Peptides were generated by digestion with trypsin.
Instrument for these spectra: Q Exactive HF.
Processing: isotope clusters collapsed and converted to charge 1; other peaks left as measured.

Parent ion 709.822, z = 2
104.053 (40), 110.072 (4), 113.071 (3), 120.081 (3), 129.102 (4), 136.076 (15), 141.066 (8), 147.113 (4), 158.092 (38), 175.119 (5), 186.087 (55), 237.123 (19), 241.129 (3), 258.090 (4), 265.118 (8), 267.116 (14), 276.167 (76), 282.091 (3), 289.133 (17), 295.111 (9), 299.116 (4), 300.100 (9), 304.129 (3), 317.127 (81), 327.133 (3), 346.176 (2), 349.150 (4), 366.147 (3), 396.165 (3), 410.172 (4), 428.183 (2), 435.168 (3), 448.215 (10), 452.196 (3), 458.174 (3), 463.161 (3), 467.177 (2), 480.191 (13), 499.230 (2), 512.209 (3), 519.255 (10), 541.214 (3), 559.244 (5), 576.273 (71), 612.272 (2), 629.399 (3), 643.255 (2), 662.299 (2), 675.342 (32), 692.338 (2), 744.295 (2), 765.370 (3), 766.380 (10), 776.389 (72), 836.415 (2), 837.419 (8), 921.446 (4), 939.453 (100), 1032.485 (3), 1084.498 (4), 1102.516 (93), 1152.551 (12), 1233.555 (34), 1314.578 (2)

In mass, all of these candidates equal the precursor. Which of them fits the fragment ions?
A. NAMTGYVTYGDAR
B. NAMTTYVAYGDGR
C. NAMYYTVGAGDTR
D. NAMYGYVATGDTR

Option C. Match counts for b and y ions: 5 for A, 5 for B, 15 for C and 9 for D.

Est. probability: 98%
Fragment ions:
  175.119 y1
  276.167 y2
  448.215 y4
  519.255 y5
  576.273 y6
  675.342 y7
  776.389 y8
  939.453 y9
  1102.516 y10
  1233.555 y11
  186.087 b2
  317.127 b3
  480.191 b4
  643.255 b5
  744.295 b6
  559.244 y6-NH3
  921.446 y9-H2O
  1084.498 y10-H2O
  299.116 b3-H2O
  300.100 b3-NH3
  463.161 b4-NH3
  158.092 a2
  289.133 a3
  452.196 a4
  237.123 internal YT-CO
  265.118 internal YT
  267.116 internal MY-CO
  295.111 internal MY
  327.133 internal YY
  366.147 internal AMY
  410.172 internal YYT-H2O
  428.183 internal YYT
  458.174 internal MYY
  104.053 immonium M
  136.076 immonium Y